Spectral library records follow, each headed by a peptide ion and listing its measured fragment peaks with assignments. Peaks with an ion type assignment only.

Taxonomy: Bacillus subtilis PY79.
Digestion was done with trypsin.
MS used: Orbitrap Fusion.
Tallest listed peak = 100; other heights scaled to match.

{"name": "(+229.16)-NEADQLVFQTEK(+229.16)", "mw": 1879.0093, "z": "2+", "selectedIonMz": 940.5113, "mz": [120.081, 230.171, 244.092, 276.136, 316.220, 344.215, 357.178, 376.277, 445.264, 473.259, 505.321, 516.301, 544.297, 606.370, 642.298, 659.324, 716.421, 717.403, 734.430, 759.390, 787.385, 872.475, 881.500, 900.469, 980.569, 999.540, 1093.660, 1146.609, 1204.691, 1221.715, 1274.667, 1336.744], "intensity": [5, 83, 5, 4, 10, 17, 4, 33, 20, 45, 16, 7, 25, 20, 6, 100, 5, 5, 13, 4, 42, 6, 34, 30, 13, 14, 5, 6, 10, 26, 5, 11], "ann": ["Imm-F", "whole tag", "int. DQ", "int. FQ", "a1", "b1", "int. DQL", "y1", "a2", "b2", "y2", "a3", "b3", "y3", "b4-NH3", "b4", "y4-H2O", "y4-NH3", "y4", "a5", "b5", "a6", "y5", "b6", "y6", "b7", "y7", "b8", "y8-NH3", "y8", "b9", "y9"]}
Probability correct: 99%

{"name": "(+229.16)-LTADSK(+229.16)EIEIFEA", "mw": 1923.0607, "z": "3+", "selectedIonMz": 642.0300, "mz": [102.055, 120.081, 201.088, 230.171, 315.261, 343.256, 444.304, 515.340, 630.369, 1074.660, 1175.708, 1185.691, 1203.703, 1288.793, 1316.788, 1417.836, 1427.821, 1445.831, 1530.921, 1558.916], "intensity": [5, 23, 11, 25, 5, 8, 5, 4, 15, 14, 12, 3, 53, 11, 23, 30, 3, 100, 12, 13], "ann": ["Imm-E", "Imm-F", "y2-H2O", "whole tag", "a1", "b1", "b2", "b3", "b4", "b6", "a7", "b7-H2O", "b7", "a8", "b8", "a9", "b9-H2O", "b9", "a10", "b10"]}
Probability correct: 99%

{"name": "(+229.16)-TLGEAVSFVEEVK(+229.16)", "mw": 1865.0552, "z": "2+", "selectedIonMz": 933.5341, "mz": [120.081, 201.124, 229.119, 230.171, 235.109, 258.109, 303.224, 331.219, 334.177, 358.162, 371.194, 376.277, 416.309, 444.304, 475.346, 501.325, 586.379, 602.374, 604.389, 630.368, 673.410, 701.406, 715.422, 733.432, 772.480, 800.474, 832.501, 859.511, 869.495, 887.506, 979.568, 1006.580, 1016.563, 1034.573, 1048.587, 1066.600, 1133.643, 1165.667, 1236.705, 1262.686, 1391.728, 1422.769], "intensity": [13, 4, 3, 100, 5, 5, 18, 43, 4, 3, 3, 54, 9, 19, 30, 18, 4, 20, 20, 63, 12, 64, 4, 20, 11, 37, 15, 3, 19, 36, 11, 11, 19, 13, 3, 24, 15, 9, 7, 14, 11, 6], "ann": ["Imm-F", "int. VE-CO", "int. VE", "whole tag", "int. SF", "int. GEA", "a1", "b1", "int. VSF", "int. VEE", "int. LGEA", "y1", "a2", "b2", "y2", "b3", "y3-H2O", "a4", "y3", "b4", "a5", "b5", "y4-H2O", "y4", "a6", "b6", "y5", "a7", "b7-H2O", "b7", "y6", "a8", "b8-H2O", "b8", "y7-H2O", "y7", "b9", "y8", "y9", "b10", "b11", "y11"]}
Probability correct: 99%